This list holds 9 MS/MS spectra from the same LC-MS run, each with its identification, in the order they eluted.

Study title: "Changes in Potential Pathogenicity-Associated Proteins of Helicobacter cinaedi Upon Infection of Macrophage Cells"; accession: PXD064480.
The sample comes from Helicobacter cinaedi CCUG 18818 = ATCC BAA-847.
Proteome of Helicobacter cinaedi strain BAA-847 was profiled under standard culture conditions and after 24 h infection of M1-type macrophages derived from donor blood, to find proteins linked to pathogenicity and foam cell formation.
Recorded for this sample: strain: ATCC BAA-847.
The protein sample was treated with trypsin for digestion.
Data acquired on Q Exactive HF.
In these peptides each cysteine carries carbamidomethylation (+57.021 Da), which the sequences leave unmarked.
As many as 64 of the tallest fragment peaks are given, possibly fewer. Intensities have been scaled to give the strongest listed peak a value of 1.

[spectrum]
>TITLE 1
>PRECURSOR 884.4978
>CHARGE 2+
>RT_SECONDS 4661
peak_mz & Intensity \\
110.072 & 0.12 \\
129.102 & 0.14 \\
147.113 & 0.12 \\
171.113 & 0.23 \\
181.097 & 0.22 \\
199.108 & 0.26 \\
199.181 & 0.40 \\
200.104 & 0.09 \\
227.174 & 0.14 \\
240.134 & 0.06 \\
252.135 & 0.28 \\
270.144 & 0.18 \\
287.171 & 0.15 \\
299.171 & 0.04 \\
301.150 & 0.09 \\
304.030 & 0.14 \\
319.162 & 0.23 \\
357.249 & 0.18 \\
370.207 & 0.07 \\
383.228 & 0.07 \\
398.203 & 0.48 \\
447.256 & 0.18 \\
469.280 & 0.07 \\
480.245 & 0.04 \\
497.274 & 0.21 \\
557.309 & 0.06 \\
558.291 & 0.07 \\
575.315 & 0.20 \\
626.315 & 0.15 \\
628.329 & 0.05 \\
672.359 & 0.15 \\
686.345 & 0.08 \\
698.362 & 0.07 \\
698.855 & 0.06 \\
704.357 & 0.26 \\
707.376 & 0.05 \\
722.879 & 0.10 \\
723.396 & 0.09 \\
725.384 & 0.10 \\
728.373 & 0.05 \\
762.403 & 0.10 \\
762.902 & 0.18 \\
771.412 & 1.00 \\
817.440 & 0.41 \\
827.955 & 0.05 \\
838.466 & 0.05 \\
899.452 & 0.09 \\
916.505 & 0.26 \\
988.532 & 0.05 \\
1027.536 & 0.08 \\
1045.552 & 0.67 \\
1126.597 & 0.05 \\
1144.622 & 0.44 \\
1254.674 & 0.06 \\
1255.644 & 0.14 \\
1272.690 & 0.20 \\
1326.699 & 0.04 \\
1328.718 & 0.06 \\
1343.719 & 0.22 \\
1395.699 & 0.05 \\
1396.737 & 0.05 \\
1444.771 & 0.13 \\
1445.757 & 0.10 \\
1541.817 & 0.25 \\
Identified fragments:
y1-H2O+: 129.102
y1+: 147.113
int. PT-CO: 171.113
int. PT-H2O: 181.097
int. PT: 199.108
a2+: 199.181
int. AQ: 200.104
b2+: 227.174
int. PTA-H2O: 252.135
int. PTA: 270.144
int. AQV: 299.171
y3-H2O+: 301.150
y3+: 319.162
int. LPTA: 383.228
int. PTAQ: 398.203
y4+: 447.256
int. PTAQV: 497.274
y5-H2O+: 557.309
y5-NH3+: 558.291
y5+: 575.315
int. PTAQVE: 626.315
y11-NH3++: 628.329
y12++: 672.359
y6-H2O+: 686.345
y6+: 704.357
y13++: 722.879
y14-H2O++: 762.403
y14-NH3++: 762.902
y14++: 771.412
y7+: 817.440
y15++: 827.955
y8+: 916.505
y9-H2O+: 1027.536
y9+: 1045.552
y10+: 1144.622
y11-H2O+: 1254.674
y11-NH3+: 1255.644
y11+: 1272.690
y12-NH3+: 1326.699
y12+: 1343.719
y13+: 1444.771
y14+: 1541.817
What it could be:
1) LLPTAQVEVLEQKGDK (prob. 99%)
PTMs: none

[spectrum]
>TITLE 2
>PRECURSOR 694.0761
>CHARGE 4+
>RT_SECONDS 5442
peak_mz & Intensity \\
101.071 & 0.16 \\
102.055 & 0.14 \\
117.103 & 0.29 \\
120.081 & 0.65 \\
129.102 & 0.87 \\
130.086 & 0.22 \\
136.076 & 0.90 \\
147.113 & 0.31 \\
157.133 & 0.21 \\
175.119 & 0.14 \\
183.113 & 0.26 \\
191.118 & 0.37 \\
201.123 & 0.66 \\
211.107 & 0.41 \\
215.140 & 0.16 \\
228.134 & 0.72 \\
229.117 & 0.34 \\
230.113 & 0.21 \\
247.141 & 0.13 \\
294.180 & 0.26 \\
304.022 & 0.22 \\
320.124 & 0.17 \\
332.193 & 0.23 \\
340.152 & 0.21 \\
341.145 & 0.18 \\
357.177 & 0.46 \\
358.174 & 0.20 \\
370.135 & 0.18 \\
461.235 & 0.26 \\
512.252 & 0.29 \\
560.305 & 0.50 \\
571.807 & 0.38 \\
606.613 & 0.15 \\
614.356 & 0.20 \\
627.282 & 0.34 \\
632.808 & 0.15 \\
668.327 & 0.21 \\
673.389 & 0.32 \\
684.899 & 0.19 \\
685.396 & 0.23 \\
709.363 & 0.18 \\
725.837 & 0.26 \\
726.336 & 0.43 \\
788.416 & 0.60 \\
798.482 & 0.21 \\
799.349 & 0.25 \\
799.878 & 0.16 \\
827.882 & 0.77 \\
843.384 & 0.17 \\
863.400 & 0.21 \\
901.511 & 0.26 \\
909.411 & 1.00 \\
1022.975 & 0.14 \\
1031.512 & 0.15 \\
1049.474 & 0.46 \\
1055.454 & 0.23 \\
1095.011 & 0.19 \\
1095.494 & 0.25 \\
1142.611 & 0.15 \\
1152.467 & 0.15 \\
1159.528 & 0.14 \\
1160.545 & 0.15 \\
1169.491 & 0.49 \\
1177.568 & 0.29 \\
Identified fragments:
Q immonium: 101.071
E immonium: 102.055
F immonium: 120.081
y1-H2O+: 129.102
y1-NH3+: 130.086
Y immonium: 136.076
y1+: 147.113
int. EV-CO: 201.123
b2-NH3+: 211.107
b2+: 228.134
int. EV: 229.117
y2+: 294.180
int. GFD: 320.124
b3-NH3+: 340.152
b3+: 357.177
y4+: 512.252
y16+++: 606.613
y5+: 627.282
y11++: 632.808
y12++: 668.327
y13++: 725.837
y13++ isotope: 726.336
y15++: 827.882
b9+: 843.384
y7+: 863.400
y16++: 909.411
y19++: 1022.975
y9+: 1049.474
y21++: 1095.011
y22++: 1159.528
y10-NH3+: 1160.545
y10+: 1177.568
What it could be:
1) VQEVEGSGGIYGFDASKGEHVDSMFK (prob. 99%)
PTMs: none

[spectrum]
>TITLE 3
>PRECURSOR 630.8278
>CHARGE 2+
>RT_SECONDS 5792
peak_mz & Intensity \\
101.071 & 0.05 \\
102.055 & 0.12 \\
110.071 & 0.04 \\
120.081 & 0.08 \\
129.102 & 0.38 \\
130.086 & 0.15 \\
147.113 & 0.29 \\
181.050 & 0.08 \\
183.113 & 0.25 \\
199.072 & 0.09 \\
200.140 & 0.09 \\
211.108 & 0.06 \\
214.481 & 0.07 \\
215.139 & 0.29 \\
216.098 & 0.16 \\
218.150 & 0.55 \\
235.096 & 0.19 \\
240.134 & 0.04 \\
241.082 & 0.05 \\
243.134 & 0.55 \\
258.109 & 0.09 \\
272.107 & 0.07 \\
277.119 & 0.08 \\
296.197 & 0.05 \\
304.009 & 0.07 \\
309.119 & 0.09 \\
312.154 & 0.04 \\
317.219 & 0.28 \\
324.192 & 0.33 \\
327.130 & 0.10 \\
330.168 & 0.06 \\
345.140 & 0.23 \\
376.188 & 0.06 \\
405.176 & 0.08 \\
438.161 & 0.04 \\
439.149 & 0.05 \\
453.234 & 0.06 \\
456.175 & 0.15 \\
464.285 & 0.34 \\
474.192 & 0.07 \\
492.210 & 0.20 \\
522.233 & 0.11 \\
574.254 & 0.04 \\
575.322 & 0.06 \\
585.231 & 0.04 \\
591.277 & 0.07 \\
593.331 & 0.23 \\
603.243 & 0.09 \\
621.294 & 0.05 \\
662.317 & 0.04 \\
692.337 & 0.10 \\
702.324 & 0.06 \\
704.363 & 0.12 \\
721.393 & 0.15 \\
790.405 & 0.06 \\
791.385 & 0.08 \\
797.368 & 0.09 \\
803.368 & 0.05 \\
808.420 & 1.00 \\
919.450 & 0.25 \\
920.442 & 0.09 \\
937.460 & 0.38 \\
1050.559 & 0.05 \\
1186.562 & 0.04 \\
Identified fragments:
Q immonium: 101.071
E immonium: 102.055
F immonium: 120.081
y1-H2O+: 129.102
y1-NH3+: 130.086
y1+: 147.113
a2+: 183.113
y2-H2O+: 200.140
b2+: 211.108
int. LE-CO: 215.139
int. SQ: 216.098
y2+: 218.150
int. LE: 243.134
int. QE: 258.109
int. EF: 277.119
a3+: 296.197
int. LES-H2O: 312.154
y3+: 317.219
b3+: 324.192
int. ESQ-H2O: 327.130
int. LES: 330.168
int. ESQ: 345.140
int. EFV: 376.188
int. QEF: 405.176
b4+: 453.234
y4+: 464.285
int. SQEF: 492.210
y5+: 593.331
y6-NH3+: 704.363
y6+: 721.393
y7-H2O+: 790.405
b7+: 797.368
y7+: 808.420
y8-H2O+: 919.450
y8-NH3+: 920.442
y8+: 937.460
What it could be:
1) [Gln->pyro-Glu]-QVLESQEFVAK (prob. 99%)
PTMs: cyclisation to pyroglutamate on the N-terminus

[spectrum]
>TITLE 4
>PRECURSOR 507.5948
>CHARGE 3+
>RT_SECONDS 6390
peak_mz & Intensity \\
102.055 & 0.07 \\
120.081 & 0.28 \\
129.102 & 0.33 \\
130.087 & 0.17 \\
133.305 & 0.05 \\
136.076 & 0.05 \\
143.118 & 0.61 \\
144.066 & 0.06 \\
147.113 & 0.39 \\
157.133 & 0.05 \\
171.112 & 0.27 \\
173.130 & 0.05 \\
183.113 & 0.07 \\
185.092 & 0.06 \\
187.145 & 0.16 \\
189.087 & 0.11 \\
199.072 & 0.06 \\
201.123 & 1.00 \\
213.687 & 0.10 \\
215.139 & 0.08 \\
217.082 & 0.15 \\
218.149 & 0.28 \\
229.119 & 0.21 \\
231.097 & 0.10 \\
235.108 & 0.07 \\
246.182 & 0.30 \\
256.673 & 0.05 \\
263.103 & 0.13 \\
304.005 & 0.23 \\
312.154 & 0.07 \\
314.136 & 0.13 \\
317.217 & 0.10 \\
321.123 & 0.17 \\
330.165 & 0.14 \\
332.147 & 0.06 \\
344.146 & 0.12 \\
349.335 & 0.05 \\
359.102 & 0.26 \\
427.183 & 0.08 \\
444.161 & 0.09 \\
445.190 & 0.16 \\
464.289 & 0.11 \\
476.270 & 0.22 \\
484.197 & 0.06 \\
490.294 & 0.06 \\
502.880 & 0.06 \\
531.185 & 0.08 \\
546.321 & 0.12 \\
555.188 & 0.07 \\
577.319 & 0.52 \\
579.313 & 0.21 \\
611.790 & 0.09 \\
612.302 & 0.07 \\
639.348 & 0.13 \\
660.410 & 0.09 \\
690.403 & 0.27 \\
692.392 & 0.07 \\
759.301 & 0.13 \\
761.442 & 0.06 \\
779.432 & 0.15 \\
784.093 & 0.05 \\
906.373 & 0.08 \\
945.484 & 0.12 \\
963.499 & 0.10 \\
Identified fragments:
E immonium: 102.055
y1-H2O+: 129.102
y1-NH3+: 130.087
y1+: 147.113
a2+: 201.123
b2+: 229.119
y2+: 246.182
int. LDT-H2O: 312.154
int. TTE-H2O: 314.136
int. LDT: 330.165
int. TTE: 332.147
b3+: 344.146
b4-H2O+: 427.183
b4+: 445.190
y4+: 476.270
y5+: 577.319
y6+: 690.403
y7+: 761.442
y9-H2O+: 945.484
y9+: 963.499
What it could be:
1) DLDTLDSALTTEVK (prob. 99%)
PTMs: none

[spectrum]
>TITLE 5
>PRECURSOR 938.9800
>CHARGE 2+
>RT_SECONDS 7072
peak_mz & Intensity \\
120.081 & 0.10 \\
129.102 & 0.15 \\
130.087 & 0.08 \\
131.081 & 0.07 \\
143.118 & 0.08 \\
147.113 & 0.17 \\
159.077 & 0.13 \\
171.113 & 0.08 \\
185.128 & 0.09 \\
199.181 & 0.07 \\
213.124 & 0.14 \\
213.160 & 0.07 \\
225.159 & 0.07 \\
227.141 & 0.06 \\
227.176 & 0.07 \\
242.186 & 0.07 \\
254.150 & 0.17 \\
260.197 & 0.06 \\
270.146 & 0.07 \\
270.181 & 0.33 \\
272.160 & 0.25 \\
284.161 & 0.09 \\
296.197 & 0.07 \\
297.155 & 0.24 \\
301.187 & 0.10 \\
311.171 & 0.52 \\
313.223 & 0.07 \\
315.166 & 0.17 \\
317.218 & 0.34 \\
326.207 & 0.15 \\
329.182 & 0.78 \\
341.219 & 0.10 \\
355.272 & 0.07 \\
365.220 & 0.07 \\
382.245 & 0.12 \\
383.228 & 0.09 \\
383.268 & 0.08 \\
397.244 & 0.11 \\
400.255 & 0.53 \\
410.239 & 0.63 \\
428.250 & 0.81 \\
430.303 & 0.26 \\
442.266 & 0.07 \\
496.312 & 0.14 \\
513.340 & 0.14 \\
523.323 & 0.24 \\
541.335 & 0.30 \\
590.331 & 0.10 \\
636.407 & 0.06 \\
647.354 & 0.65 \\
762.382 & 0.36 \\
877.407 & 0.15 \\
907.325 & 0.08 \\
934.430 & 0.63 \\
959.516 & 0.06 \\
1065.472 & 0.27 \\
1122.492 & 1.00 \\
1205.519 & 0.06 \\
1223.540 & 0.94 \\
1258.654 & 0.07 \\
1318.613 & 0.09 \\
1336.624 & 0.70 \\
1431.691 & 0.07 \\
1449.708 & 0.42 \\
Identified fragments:
y1-H2O+: 129.102
y1-NH3+: 130.087
a2+: 131.081
int. LG-CO: 143.118
y1+: 147.113
b2+: 159.077
int. LG: 171.113
int. AL: 185.128
int. IL-CO: 199.181
int. VI: 213.160
int. IL: 227.176
y2-H2O+: 242.186
b3-H2O+: 254.150
y2+: 260.197
int. LGV: 270.181
b3+: 272.160
a4+: 301.187
b4-H2O+: 311.171
y3+: 317.218
b4+: 329.182
int. ALGV: 341.219
int. LGVI: 383.268
a5+: 400.255
b5-H2O+: 410.239
b5+: 428.250
y4+: 430.303
a6+: 513.340
b6-H2O+: 523.323
b6+: 541.335
y5+: 590.331
b7-H2O+: 636.407
y6+: 647.354
y7+: 762.382
y8+: 877.407
y9+: 934.430
y10+: 1065.472
y11+: 1122.492
y12-H2O+: 1205.519
y12+: 1223.540
y13-H2O+: 1318.613
y13+: 1336.624
y14-H2O+: 1431.691
y14+: 1449.708
What it could be:
1) SALGVILTGMGDDGCIGLK (prob. 99%)
PTMs: only the fixed ones

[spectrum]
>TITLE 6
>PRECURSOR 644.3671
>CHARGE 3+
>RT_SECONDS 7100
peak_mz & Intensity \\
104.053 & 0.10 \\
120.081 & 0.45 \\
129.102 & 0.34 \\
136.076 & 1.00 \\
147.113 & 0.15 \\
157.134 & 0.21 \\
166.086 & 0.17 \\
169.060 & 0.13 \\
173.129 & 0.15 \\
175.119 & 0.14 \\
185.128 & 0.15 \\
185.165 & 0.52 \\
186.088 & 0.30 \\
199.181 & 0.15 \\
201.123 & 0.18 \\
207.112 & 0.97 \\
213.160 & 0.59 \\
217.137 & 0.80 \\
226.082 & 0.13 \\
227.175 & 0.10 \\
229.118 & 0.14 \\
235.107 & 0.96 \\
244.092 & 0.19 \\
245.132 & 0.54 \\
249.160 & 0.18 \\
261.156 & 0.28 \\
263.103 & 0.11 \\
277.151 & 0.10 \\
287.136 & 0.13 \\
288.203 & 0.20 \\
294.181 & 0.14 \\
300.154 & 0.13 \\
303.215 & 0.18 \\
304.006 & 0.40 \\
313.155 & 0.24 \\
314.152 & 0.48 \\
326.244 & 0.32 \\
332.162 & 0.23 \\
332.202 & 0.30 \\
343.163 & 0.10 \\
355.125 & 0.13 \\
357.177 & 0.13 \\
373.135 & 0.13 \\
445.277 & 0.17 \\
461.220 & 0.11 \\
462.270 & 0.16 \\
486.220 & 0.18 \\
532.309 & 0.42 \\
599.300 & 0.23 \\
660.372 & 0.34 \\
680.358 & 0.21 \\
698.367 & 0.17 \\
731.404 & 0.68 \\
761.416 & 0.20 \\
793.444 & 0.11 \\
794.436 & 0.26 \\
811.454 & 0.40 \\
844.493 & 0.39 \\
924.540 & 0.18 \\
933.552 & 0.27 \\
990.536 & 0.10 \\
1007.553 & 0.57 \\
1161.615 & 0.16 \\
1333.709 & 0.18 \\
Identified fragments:
y1-H2O+: 129.102
Y immonium: 136.076
y1+: 147.113
a2+: 185.165
b2+: 213.160
y2+: 261.156
int. AQS: 287.136
b3+: 326.244
int. ENE-H2O: 355.125
int. IEN: 357.177
int. ENE: 373.135
y4+: 445.277
int. IENE: 486.220
y5+: 532.309
y6+: 660.372
y7+: 731.404
b7-H2O+: 793.444
b7-NH3+: 794.436
b7+: 811.454
y8+: 844.493
b8+: 924.540
y9+: 1007.553
What it could be:
1) VLIIENEIYLAQSIANK (prob. 99%)
PTMs: none

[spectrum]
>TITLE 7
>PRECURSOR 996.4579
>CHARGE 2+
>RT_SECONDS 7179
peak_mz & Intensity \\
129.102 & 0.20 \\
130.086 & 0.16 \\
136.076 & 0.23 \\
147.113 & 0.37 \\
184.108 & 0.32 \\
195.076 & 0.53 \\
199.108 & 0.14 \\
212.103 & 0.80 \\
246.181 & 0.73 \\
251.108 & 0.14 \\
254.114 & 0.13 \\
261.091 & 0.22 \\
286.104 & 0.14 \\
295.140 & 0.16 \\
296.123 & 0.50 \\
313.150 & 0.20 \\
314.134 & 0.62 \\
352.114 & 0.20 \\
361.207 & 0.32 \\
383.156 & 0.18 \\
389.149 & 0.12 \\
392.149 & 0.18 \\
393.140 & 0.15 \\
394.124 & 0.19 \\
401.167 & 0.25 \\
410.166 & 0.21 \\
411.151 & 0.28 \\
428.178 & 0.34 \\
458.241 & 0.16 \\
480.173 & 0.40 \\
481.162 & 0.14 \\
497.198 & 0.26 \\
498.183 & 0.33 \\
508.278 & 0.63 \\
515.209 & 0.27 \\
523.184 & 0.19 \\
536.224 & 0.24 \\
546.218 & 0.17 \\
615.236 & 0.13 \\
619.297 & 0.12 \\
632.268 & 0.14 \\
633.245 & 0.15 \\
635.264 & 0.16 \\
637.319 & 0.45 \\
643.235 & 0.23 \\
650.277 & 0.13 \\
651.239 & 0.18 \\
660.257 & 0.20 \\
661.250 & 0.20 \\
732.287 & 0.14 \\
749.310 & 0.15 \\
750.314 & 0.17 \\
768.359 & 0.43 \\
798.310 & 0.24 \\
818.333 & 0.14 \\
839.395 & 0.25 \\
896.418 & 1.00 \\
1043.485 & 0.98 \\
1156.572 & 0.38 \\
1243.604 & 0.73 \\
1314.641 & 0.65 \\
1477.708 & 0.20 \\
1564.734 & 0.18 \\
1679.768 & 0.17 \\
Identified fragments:
y1-H2O+: 129.102
y1-NH3+: 130.086
Y immonium: 136.076
y1+: 147.113
a2+: 184.108
b2-NH3+: 195.076
int. PT: 199.108
b2+: 212.103
y2+: 246.181
int. ME: 261.091
b3-H2O+: 295.140
b3-NH3+: 296.123
b3+: 313.150
int. PTD: 314.134
y3+: 361.207
int. GAME: 389.149
int. PTDS: 401.167
b4-H2O+: 410.166
b4-NH3+: 411.151
b4+: 428.178
b5-H2O+: 497.198
b5-NH3+: 498.183
y4+: 508.278
b5+: 515.209
int. MEFD: 523.184
int. PTDSYA: 635.264
y5+: 637.319
b6-H2O+: 660.257
b6-NH3+: 661.250
b7-NH3+: 732.287
b7+: 749.310
y6+: 768.359
b8-H2O+: 818.333
y7+: 839.395
y8+: 896.418
y9+: 1043.485
y10+: 1156.572
y11+: 1243.604
y12+: 1314.641
y13+: 1477.708
y14+: 1564.734
y15+: 1679.768
What it could be:
1) NPTDSYASLFGAMEFDVK (prob. 99%)
PTMs: none

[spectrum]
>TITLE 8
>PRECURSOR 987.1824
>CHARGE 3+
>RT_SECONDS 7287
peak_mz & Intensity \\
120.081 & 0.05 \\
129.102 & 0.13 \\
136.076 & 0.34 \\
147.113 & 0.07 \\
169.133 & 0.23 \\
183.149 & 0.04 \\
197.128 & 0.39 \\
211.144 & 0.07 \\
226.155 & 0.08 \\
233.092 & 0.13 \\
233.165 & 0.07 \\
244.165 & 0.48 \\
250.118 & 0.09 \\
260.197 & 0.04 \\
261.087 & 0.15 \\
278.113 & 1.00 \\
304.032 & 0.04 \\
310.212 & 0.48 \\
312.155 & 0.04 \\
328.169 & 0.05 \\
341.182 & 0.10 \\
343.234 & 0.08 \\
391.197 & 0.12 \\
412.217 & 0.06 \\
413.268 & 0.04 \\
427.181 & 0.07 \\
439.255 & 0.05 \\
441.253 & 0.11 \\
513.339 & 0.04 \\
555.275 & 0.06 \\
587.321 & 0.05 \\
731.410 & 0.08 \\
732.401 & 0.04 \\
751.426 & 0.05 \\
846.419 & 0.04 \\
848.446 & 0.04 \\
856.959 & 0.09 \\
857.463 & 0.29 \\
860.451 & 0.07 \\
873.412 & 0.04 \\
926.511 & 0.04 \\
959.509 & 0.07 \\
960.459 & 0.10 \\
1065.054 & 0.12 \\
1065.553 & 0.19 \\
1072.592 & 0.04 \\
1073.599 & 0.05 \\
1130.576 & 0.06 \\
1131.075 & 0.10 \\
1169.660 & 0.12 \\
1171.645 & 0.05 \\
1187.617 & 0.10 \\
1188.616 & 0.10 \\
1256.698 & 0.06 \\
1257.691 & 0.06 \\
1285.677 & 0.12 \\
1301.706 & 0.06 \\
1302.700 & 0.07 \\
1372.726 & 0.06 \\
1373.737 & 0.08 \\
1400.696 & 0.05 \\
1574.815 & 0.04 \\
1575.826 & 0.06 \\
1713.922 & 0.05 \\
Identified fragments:
F immonium: 120.081
y1-H2O+: 129.102
Y immonium: 136.076
y1+: 147.113
int. PV-CO: 169.133
int. LP-CO: 183.149
int. PV: 197.128
int. LP: 211.144
y2-H2O+: 226.155
y2+: 244.165
a2+: 250.118
b2-NH3+: 261.087
b2+: 278.113
int. LPV: 310.212
int. PVD: 312.155
int. MPV: 328.169
y3+: 343.234
b3+: 391.197
int. PVDD: 427.181
int. PLVE: 439.255
int. PVIM: 441.253
y5+: 513.339
int. PVDDK: 555.275
b5+: 587.321
y7+: 731.410
y8+: 860.451
y9+: 959.509
y20++: 1065.054
y20++ isotope: 1065.553
y10+: 1072.592
y10+ isotope: 1073.599
y21++: 1130.576
y21++ isotope: 1131.075
y11+: 1169.660
y12+: 1256.698
y12+ isotope: 1257.691
y15+: 1574.815
y15+ isotope: 1575.826
What it could be:
1) YNLPVIMPVDDKGNFSPLVESMGLVPK (prob. 99%)
PTMs: none

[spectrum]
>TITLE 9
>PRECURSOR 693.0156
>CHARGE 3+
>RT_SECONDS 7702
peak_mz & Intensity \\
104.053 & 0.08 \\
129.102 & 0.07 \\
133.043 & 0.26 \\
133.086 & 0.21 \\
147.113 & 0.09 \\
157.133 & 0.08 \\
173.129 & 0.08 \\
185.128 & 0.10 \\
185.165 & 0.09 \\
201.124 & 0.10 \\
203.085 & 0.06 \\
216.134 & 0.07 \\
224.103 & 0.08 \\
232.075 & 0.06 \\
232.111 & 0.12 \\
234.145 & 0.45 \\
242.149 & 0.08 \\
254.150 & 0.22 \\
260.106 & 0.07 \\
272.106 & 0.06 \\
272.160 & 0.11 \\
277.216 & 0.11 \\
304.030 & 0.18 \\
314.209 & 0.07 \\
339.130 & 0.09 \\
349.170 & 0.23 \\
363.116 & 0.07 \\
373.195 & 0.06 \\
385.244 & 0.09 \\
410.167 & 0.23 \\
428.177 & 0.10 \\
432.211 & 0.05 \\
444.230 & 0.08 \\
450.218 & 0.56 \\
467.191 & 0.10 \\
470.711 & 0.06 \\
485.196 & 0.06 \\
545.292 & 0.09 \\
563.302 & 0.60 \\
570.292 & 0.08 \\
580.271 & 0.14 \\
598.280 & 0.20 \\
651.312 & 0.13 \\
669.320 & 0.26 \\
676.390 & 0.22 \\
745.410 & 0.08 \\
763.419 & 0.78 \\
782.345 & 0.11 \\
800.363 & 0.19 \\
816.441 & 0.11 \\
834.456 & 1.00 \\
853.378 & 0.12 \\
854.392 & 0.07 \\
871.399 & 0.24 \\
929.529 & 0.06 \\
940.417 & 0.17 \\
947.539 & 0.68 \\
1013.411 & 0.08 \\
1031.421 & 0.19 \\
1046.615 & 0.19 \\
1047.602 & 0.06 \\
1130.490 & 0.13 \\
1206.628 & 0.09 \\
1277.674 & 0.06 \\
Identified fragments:
M immonium: 104.053
y1-H2O+: 129.102
C(cam) immonium: 133.043
y1+: 147.113
int. IA-CO: 157.133
int. SI-CO: 173.129
int. IA: 185.128
int. SI: 201.124
int. AM: 203.085
y2-H2O+: 216.134
int. AC: 232.075
int. CV-CO: 232.111
y2+: 234.145
int. AGI: 242.149
int. IAS-H2O: 254.150
int. CV: 260.106
int. IAS: 272.160
int. SIL: 314.209
b4-H2O+: 339.130
y3+: 349.170
int. MAC: 363.116
int. IASI: 385.244
b5-H2O+: 410.167
b5+: 428.177
y4-H2O+: 432.211
int. ACVI: 444.230
y4+: 450.218
b6-H2O+: 467.191
b6+: 485.196
y5-H2O+: 545.292
y5+: 563.302
b7-H2O+: 580.271
b7+: 598.280
b8-H2O+: 651.312
b8+: 669.320
y6+: 676.390
y7-H2O+: 745.410
y7+: 763.419
b9-H2O+: 782.345
b9+: 800.363
y8-H2O+: 816.441
y8+: 834.456
b10-H2O+: 853.378
b10+: 871.399
y9-H2O+: 929.529
y9+: 947.539
b11-H2O+: 1013.411
b11+: 1031.421
y10+: 1046.615
b12+: 1130.490
y11+: 1206.628
y12+: 1277.674
What it could be:
1) DGPSAGIAMACVIASILTDSK (prob. 99%)
PTMs: only the fixed ones